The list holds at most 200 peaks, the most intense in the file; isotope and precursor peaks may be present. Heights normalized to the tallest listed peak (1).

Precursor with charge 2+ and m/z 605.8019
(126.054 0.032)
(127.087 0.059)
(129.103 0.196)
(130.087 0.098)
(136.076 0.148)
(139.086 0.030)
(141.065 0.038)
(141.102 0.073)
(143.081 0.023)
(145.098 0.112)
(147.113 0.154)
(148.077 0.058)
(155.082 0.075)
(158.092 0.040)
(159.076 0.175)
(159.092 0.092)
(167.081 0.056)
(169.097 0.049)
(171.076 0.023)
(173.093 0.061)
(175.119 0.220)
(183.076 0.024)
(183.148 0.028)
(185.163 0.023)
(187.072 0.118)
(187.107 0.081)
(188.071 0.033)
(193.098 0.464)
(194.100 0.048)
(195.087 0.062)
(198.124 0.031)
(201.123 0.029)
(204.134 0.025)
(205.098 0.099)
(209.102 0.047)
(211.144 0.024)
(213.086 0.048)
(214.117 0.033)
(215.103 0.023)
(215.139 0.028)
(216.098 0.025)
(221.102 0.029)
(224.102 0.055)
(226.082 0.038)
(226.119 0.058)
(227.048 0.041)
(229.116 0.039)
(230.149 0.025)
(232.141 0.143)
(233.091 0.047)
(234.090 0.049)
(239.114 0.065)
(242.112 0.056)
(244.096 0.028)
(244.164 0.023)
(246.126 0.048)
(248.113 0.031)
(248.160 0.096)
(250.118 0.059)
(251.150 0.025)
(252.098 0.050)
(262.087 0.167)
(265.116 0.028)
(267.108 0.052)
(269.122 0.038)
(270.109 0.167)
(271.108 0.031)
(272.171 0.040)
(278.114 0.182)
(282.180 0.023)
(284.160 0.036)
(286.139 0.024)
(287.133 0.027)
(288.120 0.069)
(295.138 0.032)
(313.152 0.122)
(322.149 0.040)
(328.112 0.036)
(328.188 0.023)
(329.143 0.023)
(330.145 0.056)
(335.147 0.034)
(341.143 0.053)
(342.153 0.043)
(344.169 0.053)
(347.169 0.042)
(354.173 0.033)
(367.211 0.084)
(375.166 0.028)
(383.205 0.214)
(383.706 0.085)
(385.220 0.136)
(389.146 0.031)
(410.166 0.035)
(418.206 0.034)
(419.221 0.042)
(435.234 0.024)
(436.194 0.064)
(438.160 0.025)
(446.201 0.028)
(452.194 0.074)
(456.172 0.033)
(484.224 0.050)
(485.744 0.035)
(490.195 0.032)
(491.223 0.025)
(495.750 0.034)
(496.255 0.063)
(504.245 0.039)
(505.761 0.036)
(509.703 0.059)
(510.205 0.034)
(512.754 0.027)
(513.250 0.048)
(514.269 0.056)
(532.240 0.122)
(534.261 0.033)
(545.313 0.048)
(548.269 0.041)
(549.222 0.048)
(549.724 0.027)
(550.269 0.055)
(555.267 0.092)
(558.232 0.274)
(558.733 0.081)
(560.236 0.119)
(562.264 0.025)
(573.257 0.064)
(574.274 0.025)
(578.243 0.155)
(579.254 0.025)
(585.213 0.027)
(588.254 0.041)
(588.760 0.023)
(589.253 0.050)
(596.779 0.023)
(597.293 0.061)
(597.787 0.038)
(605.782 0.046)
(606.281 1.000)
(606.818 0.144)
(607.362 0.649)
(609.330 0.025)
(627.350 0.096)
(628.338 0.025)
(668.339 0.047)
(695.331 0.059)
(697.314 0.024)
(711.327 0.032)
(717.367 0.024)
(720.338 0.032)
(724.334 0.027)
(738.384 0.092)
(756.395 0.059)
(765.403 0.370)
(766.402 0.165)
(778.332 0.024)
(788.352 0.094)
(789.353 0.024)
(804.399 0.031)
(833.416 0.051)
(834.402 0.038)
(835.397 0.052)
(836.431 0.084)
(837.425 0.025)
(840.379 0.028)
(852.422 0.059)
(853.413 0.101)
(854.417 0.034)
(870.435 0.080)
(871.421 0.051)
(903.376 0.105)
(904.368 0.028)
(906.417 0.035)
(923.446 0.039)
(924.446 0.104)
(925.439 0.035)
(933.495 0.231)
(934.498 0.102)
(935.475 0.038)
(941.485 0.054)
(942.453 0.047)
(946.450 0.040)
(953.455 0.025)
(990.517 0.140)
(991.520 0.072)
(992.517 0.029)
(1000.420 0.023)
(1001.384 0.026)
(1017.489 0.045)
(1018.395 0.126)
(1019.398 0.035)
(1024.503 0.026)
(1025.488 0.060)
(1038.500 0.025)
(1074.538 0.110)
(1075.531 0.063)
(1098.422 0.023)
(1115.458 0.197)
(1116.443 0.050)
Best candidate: [Carbamidomethyl]-YGPAPLAHDGR, 0.85
Modified residues: carbamidomethylation on the N-terminus | Chemical formula: C53H79N17O16 | Precursor error: +0.1 ppm | Share of listed intensity explained: 23% | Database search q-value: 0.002 | Taxon: Bombyx mori | Order not fixed by the main ion series: P5-L6
Fragment assignments: 175.119 is y1 +R, 232.141 is y2 +G, 347.169 is y3 +D, 484.224 is y4 +H, 555.267 is y5 +A, 765.403 is y7 +PL, 383.205 is y7++, 836.431 is y8 +A, 933.495 is y9 +P, 990.517 is y10 +G, 278.114 is b2 +[Carbamidomethyl]-YG, 375.166 is b3 +P, 446.201 is b4 +A, 158.092 is y1-NH3, 330.145 is y3-NH3, 193.098 is a1, 250.118 is a2, 597.293 is p-NH3++, 226.119 is internal GPA, 282.180 is internal APL, 136.076 is immonium Y, 194.100 is a1 isotope, 383.706 is y7++ isotope, 766.402 is y7 isotope, 934.498 is y9 isotope, 991.520 is y10 isotope, 992.517 is y10 2nd isotope

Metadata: The sample under study is from Bombyx mori. Conditions of this sample: material: whole animal; time: pupa, day 3 post-pupation; stage: pupa. Digest: trypsin. Acquisition details: instrument Orbitrap Exploris 480, fragmentation HCD.